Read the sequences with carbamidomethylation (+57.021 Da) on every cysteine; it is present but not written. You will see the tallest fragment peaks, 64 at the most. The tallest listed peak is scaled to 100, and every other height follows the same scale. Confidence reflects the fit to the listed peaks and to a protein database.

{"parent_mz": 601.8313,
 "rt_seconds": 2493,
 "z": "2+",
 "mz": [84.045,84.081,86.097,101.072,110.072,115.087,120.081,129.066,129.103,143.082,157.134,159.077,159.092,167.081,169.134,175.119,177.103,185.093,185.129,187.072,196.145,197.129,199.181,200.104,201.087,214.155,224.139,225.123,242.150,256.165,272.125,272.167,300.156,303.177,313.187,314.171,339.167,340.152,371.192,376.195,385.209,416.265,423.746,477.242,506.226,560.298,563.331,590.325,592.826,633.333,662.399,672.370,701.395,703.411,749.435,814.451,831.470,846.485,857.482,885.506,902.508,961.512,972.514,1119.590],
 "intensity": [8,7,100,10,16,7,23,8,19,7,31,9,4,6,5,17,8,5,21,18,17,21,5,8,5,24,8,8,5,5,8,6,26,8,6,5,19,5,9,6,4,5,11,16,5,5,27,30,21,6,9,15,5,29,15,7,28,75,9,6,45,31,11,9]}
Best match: QIDPSVFIGAR
Confidence in the match: high
Lower-ranked matches: none close
Mods: none
Molecular formula: C54H87N15O16
Theoretical neutral mass: 1201.6455 Da
Precursor mass error: +2.1 ppm
Bond coverage: 8 of 10
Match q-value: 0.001
Observed mass: 1201.648 Da
Matched peaks:
m/z 175.119: y1
m/z 303.177: y3
m/z 416.265: y4
m/z 563.331: y5
m/z 662.399: y6
m/z 749.435: y7
m/z 846.485: y8
m/z 423.746: y8²⁺
m/z 961.512: y9
m/z 242.150: b2
m/z 224.139: b2-H2O
m/z 225.123: b2-NH3
m/z 339.167: b3-H2O
m/z 340.152: b3-NH3
m/z 101.072: a1
m/z 214.155: a2
m/z 592.826: p-H2O²⁺
m/z 129.066: internal-GA
m/z 167.081: internal-PS-H2O
m/z 185.093: internal-PS
m/z 84.045: imm. Q-NH3
m/z 86.097: imm. L/I
m/z 120.081: imm. F
Probable second peptide in the scan: DAIAQILTNSR (2+), giving b2 187.072, b3 300.156, b4 371.192, y3 376.195, y4 477.242, y5 590.325, y6 703.411, y7 831.470, y8 902.508

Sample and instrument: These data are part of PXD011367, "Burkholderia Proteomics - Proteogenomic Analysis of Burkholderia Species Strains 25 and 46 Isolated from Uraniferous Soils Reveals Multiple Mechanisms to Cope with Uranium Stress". The sample is from Burkholderia sp. H5.7(2011). Sample conditions: strain: SRS-46; genome: SAMN08567954; material: cells; treatment: untreated (no uranium); dose: 0 µM uranium; time: 1 day; medium: 4 M medium with 0.04% yeast extract. Digestion of the proteins employed trypsin. Data were collected on Q Exactive.